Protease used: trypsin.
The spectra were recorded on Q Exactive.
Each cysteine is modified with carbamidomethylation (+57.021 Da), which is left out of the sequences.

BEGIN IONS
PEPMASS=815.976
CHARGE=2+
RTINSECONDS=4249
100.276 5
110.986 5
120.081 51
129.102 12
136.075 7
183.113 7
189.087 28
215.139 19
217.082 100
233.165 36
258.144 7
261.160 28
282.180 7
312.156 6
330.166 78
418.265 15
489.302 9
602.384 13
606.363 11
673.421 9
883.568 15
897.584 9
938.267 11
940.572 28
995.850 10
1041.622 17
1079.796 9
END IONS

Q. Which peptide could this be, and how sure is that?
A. SEIFLTGPLALAITGK
Posterior probability: 99%

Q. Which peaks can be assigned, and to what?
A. 120.081 = immonium F, 129.102 = y1-H2O, 189.087 = a2, 215.139 = LT internal, 217.082 = b2, 233.165 = IF-CO internal, 261.160 = IF internal, 282.180 = PLA internal, 312.156 = b3-H2O, 330.166 = b3, 418.265 = y4, 489.302 = y5, 602.384 = y6, 673.421 = y7, 883.568 = y9, 940.572 = y10, 1041.622 = y11

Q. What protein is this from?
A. DUF5723 domain-containing protein (TPE_0228, S6A7V1, Treponema pedis), residues 109 to 124.

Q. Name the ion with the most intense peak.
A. The signal at m/z 217.082 is annotated b2: the first 2 residues (SE), charge 1+.

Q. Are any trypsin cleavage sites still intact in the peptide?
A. Zero missed sites.